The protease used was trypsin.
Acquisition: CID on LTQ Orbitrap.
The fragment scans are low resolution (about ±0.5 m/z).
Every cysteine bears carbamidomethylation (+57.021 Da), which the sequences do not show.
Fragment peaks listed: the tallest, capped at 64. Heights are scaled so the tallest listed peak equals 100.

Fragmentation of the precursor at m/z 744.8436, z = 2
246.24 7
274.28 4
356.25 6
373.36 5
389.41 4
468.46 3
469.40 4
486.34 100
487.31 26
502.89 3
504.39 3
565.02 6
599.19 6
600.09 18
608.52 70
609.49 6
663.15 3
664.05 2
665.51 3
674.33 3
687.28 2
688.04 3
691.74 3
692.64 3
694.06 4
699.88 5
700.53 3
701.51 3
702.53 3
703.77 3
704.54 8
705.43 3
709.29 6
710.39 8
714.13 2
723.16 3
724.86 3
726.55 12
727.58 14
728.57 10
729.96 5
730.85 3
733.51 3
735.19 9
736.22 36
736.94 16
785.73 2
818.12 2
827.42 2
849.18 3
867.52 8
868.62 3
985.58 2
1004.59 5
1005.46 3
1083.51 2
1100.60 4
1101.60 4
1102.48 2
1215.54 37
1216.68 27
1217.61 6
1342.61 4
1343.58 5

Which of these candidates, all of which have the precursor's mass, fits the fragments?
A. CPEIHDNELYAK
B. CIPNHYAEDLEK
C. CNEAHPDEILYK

B: CIPNHYAEDLEK.

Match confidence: confident, 99%
Annotation: a2 (246.24) | b2 (274.28) | y3 (389.41) | b4-NH3 (468.46) | y4-H2O (486.34) | y4-H2O isotope (487.31) | y8(2+) (502.89) | y4 (504.39) | y10(2+) (608.52) | y6 (704.54) | y6 isotope (705.43) | p-H2O(2+) (736.22) | y7 (867.52) | y7 isotope (868.62) | b8 (985.58) | y8 (1004.59) | y8 isotope (1005.46) | b9-NH3 (1083.51) | y9-NH3 (1101.60) | y9-NH3 isotope (1102.48) | y10 (1215.54) | y10 isotope (1216.68) | b11 (1342.61)